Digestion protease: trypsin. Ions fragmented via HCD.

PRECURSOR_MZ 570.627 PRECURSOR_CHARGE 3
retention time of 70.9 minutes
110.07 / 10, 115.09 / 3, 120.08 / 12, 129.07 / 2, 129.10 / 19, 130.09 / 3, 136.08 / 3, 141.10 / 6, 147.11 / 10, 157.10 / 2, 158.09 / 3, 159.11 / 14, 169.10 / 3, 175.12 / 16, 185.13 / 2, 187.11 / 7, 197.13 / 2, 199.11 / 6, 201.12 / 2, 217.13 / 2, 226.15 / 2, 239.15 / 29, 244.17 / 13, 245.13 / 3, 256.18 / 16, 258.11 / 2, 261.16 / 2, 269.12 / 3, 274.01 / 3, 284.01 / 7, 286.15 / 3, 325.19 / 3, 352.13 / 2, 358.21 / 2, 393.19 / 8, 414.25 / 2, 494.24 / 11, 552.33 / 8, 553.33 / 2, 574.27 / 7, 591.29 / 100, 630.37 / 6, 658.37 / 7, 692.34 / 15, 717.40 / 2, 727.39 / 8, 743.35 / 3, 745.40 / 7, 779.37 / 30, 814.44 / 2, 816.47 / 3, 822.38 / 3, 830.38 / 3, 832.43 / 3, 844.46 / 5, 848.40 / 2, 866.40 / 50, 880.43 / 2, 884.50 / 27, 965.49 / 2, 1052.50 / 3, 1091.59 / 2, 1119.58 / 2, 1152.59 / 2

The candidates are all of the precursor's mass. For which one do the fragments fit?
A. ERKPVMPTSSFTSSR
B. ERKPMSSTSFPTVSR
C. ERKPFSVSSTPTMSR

The answer is ERKPFSVSSTPTMSR, option C.

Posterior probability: 99%
Assignments: 175.12 [y1], 393.19 [y3], 494.24 [y4], 591.29 [y5], 692.34 [y6], 779.37 [y7], 866.40 [y8], 965.49 [y9], 1052.50 [y10], 286.15 [b2], 414.25 [b3], 658.37 [b5], 745.40 [b6], 844.46 [b7], 1119.58 [b10], 158.09 [y1-NH3], 245.13 [y2-NH3], 574.27 [y5-NH3], 848.40 [y8-H2O], 269.12 [b2-NH3], 727.39 [b6-H2O], 630.37 [a5], 717.40 [a6], 816.47 [a7], 1091.59 [a10], 159.11 [int. SV-CO], 169.10 [int. SV-H2O], 187.11 [int. SV], 199.11 [int. TP], 226.15 [int. KP], 120.08 [imm F]